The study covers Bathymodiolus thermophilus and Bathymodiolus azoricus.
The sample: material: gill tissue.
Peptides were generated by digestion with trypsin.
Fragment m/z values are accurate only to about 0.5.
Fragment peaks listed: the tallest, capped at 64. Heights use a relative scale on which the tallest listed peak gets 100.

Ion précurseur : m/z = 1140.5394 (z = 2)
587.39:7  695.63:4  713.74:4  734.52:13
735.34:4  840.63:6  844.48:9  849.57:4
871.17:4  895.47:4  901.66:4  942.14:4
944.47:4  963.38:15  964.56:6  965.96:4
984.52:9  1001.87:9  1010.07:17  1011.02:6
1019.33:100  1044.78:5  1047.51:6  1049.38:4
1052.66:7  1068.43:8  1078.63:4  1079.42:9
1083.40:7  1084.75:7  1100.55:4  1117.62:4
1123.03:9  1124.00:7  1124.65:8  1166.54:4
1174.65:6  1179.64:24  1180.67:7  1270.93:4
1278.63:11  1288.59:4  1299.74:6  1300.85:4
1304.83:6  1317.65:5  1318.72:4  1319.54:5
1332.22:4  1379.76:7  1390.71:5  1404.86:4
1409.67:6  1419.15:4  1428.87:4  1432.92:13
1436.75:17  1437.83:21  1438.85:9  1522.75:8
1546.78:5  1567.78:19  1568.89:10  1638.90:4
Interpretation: GWPSTLAMGTVTDNDFGLNQR [confident, 99%]
PTMs: none
Chemical formula: C98H150N28O33S
Calculated monoisotopic mass: 2279.0641 Da
Backbone bonds with an ion: 12 of 20
Order not shown by the fragments: G1-W2, P3-L6, G17-R21
Interpreted peaks: 1019.33 y(19)++, 1179.64 y(10), 1567.78 y(14), 1436.75 y(13), 1010.07 y(19)-H2O++, 963.38 y(8), 734.52 y(6), 1278.63 y(11), 1568.89 y(14) 13C, 984.52 b(10)-H2O, 844.48 b(8), 1180.67 y(10) 13C, 587.39 y(5), 1379.76 y(12), 1174.65 a(12), 1299.74 b(13)-H2O, 964.56 y(8) 13C, 1317.65 b(13), 1546.78 b(15), 735.34 y(6) 13C, 1318.72 b(13) 13C, 1638.90 y(15), 1078.63 y(9), 1300.85 b(13)-H2O 13C, 849.57 y(7)